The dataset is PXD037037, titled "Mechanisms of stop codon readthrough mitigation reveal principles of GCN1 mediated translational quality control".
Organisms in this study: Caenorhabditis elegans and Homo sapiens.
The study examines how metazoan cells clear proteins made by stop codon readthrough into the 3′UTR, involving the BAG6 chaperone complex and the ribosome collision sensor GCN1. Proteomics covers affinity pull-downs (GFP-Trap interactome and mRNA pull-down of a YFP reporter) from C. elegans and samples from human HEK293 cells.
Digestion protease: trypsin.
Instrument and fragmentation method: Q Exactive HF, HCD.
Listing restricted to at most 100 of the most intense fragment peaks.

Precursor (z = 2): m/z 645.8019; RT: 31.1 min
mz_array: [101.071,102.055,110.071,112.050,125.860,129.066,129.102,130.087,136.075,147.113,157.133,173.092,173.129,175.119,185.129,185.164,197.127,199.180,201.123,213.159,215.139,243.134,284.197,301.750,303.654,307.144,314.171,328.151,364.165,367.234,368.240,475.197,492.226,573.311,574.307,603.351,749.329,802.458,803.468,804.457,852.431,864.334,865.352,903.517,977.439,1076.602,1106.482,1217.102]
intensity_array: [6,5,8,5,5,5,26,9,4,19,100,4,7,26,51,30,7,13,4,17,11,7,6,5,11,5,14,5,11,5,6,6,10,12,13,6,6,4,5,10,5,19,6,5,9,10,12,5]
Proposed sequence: AIEIDEQQGC[Carbamidomethyl]K (high)
Modified residues: carbamidomethylation on C10
Elemental formula: C52H87N15O21S
Calculated monoisotopic mass: 1289.5922 Da
Explained intensity: 53%
Backbone bonds with an ion: 7 of 10
From protein: FGFR1 oncogene partner 2 (FGFR1OP2, Q9NVK5)
Observed mass: 1289.589 Da
Fragment annotation: y(1) at 147.113, y(2) at 307.144, y(3) at 364.165, y(4) at 492.226, y(6) at 749.329, y(8) at 977.439, y(9) at 1106.482, b(2) at 185.129, b(3) at 314.171, y(1)-H2O at 129.102, y(1)-NH3 at 130.087, y(4)-NH3 at 475.197, a(2) at 157.133, internal IE-CO at 215.139, internal IE at 243.134, imm Q at 101.071, imm E at 102.055